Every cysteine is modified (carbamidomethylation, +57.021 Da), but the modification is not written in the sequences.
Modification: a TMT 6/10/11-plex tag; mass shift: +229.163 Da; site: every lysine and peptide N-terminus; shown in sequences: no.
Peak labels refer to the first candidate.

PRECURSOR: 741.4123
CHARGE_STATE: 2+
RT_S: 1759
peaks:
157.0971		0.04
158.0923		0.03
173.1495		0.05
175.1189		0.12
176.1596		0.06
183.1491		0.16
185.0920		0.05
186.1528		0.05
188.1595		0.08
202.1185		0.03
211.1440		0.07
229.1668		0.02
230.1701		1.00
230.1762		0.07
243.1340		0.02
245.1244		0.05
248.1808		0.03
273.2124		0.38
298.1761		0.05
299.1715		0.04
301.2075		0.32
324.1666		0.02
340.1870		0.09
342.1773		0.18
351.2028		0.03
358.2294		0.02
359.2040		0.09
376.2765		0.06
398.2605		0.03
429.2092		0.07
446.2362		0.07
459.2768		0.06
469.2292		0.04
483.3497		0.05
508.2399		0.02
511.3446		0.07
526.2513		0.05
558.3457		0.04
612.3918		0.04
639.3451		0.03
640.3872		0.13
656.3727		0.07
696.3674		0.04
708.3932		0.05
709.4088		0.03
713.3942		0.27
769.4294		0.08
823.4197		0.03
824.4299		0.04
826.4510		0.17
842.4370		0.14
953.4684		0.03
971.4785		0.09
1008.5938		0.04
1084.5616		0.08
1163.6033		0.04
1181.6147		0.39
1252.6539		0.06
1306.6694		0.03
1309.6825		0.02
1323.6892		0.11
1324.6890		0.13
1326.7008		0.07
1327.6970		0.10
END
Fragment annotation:
175.1189: y(1) +R
359.2040: y(3) +PS
446.2362: y(4) +S
656.3727: y(6) +PL
713.3942: y(7) +G
842.4370: y(8) +E
971.4785: y(9) +E
1084.5616: y(10) +L
1181.6147: y(11) +P
301.2075: b(1) +A
398.2605: b(2) +P
511.3446: b(3) +L
640.3872: b(4) +E
769.4294: b(5) +E
826.4510: b(6) +G
158.0923: y(1)-NH3
245.1244: y(2)-NH3
342.1773: y(3)-NH3
429.2092: y(4)-NH3
639.3451: y(6)-NH3
696.3674: y(7)-NH3
824.4299: y(8)-H2O
953.4684: y(9)-H2O
1163.6033: y(11)-H2O
273.2124: a(1)
483.3497: a(3)
612.3918: a(4)
157.0971: internal-SP-CO
183.1491: internal-PL-CO
185.0920: internal-SP
211.1440: internal-PL
243.1340: internal-LE
298.1761: internal-PLS
340.1870: internal-PLE
469.2292: internal-PLEE
526.2513: internal-PLEEG
230.1701: intact tag
Top hit: APLEEGPLSPSR
Confidence in the match: confident, 99%
Other contenders: nothing close
Modifications: only the fixed ones | Theoretical neutral mass: 1480.8088 Da | Precursor error: +0.8 ppm | Protein match: Raftlin family member 2 (Rftn2, A0ABK0LKZ9) | Location: 440-451 | Species: Rattus norvegicus | Measured neutral mass: 1480.810 Da | Stretches of unproven order: P7-L8, P10-S11

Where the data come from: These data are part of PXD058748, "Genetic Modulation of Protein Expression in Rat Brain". Derived from Rattus norvegicus. The sample: material: whole brain. Digest: trypsin. Instrument: Orbitrap Fusion; fragmentation: HCD.